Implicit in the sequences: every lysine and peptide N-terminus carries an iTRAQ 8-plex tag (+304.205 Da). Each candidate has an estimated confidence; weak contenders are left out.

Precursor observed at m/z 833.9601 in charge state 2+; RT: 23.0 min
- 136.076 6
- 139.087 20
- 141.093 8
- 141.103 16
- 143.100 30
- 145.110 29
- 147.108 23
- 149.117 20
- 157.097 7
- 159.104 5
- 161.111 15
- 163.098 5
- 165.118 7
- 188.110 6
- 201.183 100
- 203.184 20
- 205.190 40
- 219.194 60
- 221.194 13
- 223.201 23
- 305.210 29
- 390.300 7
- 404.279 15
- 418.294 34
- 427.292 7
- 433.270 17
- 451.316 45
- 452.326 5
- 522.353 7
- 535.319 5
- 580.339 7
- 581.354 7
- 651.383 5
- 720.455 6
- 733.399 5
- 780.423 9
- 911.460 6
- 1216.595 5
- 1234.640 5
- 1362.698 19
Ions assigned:
mz,ion
451.316,y1
522.353,y2
1234.640,y8
433.270,b1
580.339,b2
651.383,b3
780.423,b4
911.460,b5
1216.595,b8
136.076,immonium Y
305.210,intact tag
Matches:
1. QFAEMYAAK: very high
Mass error: +2.8 ppm
Bonds covered: 7 of 8
Taxon: Acanthochromis polyacanthus

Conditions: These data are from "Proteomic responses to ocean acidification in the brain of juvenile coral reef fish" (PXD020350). Species sampled: Acanthochromis polyacanthus. Peptides were generated by digestion with trypsin. The experiment used Q Exactive HF as its mass spectrometer.